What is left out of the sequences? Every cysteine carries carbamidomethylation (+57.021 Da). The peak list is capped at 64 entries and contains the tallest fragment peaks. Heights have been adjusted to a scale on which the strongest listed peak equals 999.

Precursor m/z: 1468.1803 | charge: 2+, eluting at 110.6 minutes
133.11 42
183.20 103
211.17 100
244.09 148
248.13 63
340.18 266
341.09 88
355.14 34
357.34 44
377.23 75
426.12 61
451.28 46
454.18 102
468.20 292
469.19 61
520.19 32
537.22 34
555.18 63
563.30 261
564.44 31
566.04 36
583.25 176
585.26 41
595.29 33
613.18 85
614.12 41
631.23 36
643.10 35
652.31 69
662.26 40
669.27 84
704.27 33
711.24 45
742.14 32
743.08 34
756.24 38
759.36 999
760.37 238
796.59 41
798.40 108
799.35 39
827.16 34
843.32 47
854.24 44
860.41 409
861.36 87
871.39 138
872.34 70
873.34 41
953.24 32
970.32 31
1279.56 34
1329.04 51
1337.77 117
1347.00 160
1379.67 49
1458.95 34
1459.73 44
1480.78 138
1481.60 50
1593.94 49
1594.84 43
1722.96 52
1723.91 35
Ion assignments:
759.36 y7
860.41 y8
563.30 y5
760.37 y7 13C
583.25 b5
1347.00 y25^2+
244.09 b2
1480.78 y14
1337.77 y25-H2O^2+
798.40 b7
454.18 b4
341.09 b3
861.36 y8 13C
377.23 y3
248.13 y2
555.18 a5
426.12 a4
1722.96 y16
1481.60 y14 13C
1379.67 y13
843.32 y8-NH3
711.24 b6
662.26 y6
799.35 b7 13C
1723.91 y16 13C
564.44 y5 13C
Rank 1: DQPLEQSNSDVEITTTTSETPVGEETK (almost certain)
Modified residues: none; Formula: C120H195N31O54; Calculated monoisotopic mass: 2934.3466 Da; Precursor mass error: -0.2 ppm; Explained intensity: 61%; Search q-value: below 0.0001; Neutral mass: 2934.346 Da

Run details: Protease: trypsin. Fragmentation was done with HCD. Fragment tolerance: 0.5 m/z.